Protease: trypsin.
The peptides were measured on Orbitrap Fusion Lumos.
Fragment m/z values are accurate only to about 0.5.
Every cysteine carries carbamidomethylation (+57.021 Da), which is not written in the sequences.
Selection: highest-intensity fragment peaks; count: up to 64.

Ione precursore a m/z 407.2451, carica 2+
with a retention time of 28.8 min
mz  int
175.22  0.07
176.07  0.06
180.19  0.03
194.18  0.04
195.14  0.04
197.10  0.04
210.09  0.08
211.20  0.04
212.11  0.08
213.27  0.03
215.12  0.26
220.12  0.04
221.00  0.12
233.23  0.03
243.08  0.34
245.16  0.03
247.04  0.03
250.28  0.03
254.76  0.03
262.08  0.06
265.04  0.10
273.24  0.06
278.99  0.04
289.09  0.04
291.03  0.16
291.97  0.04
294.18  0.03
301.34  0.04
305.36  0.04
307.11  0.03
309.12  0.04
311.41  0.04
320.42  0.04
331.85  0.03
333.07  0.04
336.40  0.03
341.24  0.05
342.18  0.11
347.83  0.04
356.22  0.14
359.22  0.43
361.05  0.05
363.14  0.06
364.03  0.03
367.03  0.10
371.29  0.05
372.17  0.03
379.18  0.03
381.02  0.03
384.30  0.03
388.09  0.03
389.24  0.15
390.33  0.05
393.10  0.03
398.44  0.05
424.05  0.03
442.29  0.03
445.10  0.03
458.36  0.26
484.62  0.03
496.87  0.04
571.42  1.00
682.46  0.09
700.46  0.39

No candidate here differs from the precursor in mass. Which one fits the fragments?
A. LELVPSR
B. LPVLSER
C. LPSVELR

A - LELVPSR. Matching the b and y ions to the spectrum gives 8 for A, 3 for B and 3 for C.

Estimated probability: 0.99
Assignments:
* 175.22 = y1
* 359.22 = y3
* 458.36 = y4
* 571.42 = y5
* 700.46 = y6
* 243.08 = b2
* 356.22 = b3
* 245.16 = y2-NH3
* 341.24 = y3-H2O
* 342.18 = y3-NH3
* 682.46 = y6-H2O
* 215.12 = a2